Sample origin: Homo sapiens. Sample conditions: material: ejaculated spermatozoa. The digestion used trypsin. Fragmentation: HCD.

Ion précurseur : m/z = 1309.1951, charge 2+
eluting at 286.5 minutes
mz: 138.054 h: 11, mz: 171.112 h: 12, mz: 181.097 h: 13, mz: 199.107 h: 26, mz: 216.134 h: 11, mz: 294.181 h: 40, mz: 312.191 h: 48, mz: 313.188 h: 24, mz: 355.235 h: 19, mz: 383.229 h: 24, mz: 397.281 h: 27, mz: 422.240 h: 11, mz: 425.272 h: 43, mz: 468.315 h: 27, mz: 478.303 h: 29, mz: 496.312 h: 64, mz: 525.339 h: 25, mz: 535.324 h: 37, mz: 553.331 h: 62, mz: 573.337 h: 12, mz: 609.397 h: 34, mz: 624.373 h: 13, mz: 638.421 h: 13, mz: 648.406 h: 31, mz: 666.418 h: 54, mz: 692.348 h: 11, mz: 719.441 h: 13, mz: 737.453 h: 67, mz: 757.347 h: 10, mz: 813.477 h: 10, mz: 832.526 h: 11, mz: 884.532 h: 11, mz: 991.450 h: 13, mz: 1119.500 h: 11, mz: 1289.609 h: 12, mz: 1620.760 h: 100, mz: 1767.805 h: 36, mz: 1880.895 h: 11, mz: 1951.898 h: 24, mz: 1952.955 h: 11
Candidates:
1) GLAPTLIAIFPYAGLQFSC[Carbamidomethyl]YSSLK, probability 90%
Mods: carbamidomethylation on C19
Calculated monoisotopic mass: 2616.3662 Da
Precursor error: +3.6 ppm
Share of listed intensity explained: 77%
Cleavages seen: 10 of 23
Source protein: Mitochondrial thiamine pyrophosphate carrier (SLC25A19, Q9HC21)
Protein positions: 177-200
Species: Homo sapiens
Measured neutral mass: 2616.376 Da
Explained peaks: 1620.760 is y14, 737.453 is b8, 496.312 is int(PTLIA), 553.331 is b6, 666.418 is b7, 312.191 is int(PTL), 425.272 is int(PTLI), 294.181 is int(PTL-H2O), 535.324 is b6-H2O, 1767.805 is y15, 609.397 is int(PTLIAI), 648.406 is b7-H2O, 199.107 is int(PT), 525.339 is a6, 383.229 is int(LAPT), 638.421 is a7, 719.441 is b8-H2O, 181.097 is int(PT-H2O), 991.450 is y8, 171.112 is b2, 1289.609 is y11, 1880.895 is y16, 422.240 is b5-H2O, 1119.500 is y9, 832.526 is b9-H2O, 757.347 is y6